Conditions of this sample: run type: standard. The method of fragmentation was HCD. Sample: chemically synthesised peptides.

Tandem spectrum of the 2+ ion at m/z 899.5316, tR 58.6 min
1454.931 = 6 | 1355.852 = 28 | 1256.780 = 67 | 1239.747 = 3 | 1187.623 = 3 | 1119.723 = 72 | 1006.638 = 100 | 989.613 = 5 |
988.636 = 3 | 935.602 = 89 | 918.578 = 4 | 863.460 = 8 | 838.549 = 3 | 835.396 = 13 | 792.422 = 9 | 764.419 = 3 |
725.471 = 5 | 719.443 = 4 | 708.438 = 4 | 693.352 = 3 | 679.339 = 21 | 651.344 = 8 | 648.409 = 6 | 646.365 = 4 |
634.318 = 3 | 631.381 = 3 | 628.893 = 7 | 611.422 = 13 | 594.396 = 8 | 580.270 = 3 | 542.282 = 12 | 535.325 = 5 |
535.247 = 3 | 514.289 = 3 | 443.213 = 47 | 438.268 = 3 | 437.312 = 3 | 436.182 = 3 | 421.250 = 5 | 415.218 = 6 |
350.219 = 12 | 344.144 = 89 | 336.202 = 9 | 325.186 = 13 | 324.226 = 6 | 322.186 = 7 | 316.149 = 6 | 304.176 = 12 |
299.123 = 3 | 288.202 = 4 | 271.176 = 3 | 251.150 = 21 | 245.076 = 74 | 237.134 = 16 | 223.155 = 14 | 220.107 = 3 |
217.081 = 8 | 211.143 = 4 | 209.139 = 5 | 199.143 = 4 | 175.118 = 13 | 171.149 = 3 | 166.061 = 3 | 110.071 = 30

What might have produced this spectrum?
DEVVVHLAPLNPLLLR
Certainty: firm

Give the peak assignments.
110.07 -> immonium H, 171.15 -> int(VV-CO), 175.12 -> y1, 199.14 -> int(VV), 209.14 -> int(VH-CO), 211.14 -> int(PL), 217.08 -> a2, 223.16 -> int(HL-CO), 237.13 -> int(VH), 245.08 -> b2, 251.15 -> int(HL), 271.18 -> y2-NH3, 288.20 -> y2, 316.15 -> a3, 322.19 -> int(HLA), 324.23 -> int(PLL), 325.19 -> int(PLN), 336.20 -> int(VVH), 344.14 -> b3, 350.22 -> int(VHL), 415.22 -> a4, 437.31 -> int(PLLL), 438.27 -> int(LNPL), 443.21 -> b4, 514.29 -> a5, 535.33 -> int(PLNPL), 542.28 -> b5, 594.40 -> y5-NH3, 611.42 -> y5, 628.89 -> y11++, 648.41 -> int(PLNPLL), 651.34 -> a6, 679.34 -> b6, 708.44 -> y6-NH3, 719.44 -> y13-NH3++, 725.47 -> y6, 792.42 -> b7, 838.55 -> y7, 863.46 -> b8, 918.58 -> y8-NH3, 935.60 -> y8, 989.61 -> y9-NH3, 1006.64 -> y9, 1119.72 -> y10, 1239.75 -> y11-NH3, 1256.78 -> y11, 1355.85 -> y12

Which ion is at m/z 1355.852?
What appears at m/z 1355.852 is y12, namely the last 12 residues (VHLAPLNPLLLR), charge 1+.

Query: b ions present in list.
b2, b3, b4, b5, b6, b7 and b8.

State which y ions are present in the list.
y1, y2, y5, y6, y7, y8, y9, y10, y11 and y12.